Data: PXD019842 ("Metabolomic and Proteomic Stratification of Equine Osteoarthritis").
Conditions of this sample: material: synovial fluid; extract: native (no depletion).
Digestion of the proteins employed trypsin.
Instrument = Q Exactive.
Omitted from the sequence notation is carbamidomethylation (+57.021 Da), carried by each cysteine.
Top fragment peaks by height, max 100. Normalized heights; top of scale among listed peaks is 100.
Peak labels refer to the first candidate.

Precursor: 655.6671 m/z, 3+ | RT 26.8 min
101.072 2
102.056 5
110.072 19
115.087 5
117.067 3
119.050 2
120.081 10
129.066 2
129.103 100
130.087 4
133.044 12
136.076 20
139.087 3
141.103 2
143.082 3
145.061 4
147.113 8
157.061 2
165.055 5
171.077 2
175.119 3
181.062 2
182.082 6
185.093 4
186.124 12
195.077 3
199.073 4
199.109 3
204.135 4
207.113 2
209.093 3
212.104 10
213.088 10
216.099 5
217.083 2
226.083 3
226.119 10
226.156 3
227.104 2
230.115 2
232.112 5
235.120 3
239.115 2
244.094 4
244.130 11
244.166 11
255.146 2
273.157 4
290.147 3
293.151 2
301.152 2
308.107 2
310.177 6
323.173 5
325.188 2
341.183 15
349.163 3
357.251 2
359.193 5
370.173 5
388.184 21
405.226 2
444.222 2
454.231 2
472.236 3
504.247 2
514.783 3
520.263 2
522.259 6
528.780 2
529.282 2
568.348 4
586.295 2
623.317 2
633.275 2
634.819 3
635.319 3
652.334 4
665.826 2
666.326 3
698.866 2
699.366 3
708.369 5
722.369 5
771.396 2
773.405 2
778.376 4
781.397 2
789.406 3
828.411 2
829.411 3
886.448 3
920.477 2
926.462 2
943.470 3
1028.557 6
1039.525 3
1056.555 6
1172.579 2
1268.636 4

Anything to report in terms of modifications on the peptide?
Nope.

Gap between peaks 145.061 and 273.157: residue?
A gap of 128.096 fits lysine (K), residue mass 128.095.

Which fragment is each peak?
110.072 imm H, 117.067 a2, 120.081 imm F, 136.076 imm Y, 145.061 b2, 182.082 y1, 255.146 b3-H2O, 273.157 b3, 293.151 y2-NH3, 301.152 GKD internal, 310.177 y2, 341.183 KDP internal, 349.163 PNH internal, 370.173 b4-H2O, 388.184 b4, 405.226 PHGL internal, 504.247 y4-H2O, 520.263 b9(2+), 522.259 y4, 652.334 PNHFR internal, 665.826 b12(2+), 666.326 b12(2+) 13C, 722.369 b13(2+), 789.406 y13(2+), 828.411 b15(2+)

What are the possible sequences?
SGKDPNHFRPHGLPDKY
Est. probability: 99%

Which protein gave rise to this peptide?
Serum amyloid A protein (SAA1, P19857), residues 94 to 110; number of other genes with the same peptide: 1.